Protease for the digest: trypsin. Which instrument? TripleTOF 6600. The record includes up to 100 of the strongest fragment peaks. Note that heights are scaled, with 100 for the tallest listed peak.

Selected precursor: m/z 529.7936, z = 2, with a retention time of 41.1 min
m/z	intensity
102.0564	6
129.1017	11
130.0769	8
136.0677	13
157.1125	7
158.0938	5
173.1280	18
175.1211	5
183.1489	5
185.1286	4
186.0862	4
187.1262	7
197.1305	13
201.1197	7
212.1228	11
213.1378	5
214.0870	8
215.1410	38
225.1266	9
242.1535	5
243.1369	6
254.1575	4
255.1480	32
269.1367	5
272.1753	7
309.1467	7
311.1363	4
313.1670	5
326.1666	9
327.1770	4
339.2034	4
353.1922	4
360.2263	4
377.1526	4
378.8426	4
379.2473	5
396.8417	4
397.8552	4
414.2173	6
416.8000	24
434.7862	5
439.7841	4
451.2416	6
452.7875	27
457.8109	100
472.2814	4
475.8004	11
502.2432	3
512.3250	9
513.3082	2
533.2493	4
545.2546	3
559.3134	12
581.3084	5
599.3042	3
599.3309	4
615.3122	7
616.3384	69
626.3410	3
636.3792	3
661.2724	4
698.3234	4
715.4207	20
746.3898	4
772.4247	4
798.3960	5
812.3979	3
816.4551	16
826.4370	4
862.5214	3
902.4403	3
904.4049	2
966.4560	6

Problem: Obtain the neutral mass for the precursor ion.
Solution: It comes to 1057.573 Da, via (m/z − 1.00728) × 2.

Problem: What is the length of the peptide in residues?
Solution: Residues: 10.

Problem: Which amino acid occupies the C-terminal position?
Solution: Arginine, symbol R.

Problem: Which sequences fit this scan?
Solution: ELTVGSSLPR
Confidence: very high

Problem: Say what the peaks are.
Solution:
mz,ion
102.0564,a1
158.0938,y1-NH3
175.1211,y1
215.1410,a2
225.1266,b2-H2O
243.1369,b2
255.1480,y2-NH3
272.1753,y2
326.1666,b3-H2O
472.2814,y4
559.3134,y5
599.3042,y6-NH3
616.3384,y6
715.4207,y7
816.4551,y8

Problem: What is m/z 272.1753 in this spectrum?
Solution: Peak m/z 272.1753 -> y2: the last 2 residues (PR), charge 1+.

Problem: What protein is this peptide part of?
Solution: Predicted phosphatase/phosphohexomutase (Cgl1506, Q8NQD2), residues 41 to 50.

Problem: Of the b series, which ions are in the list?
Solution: b2.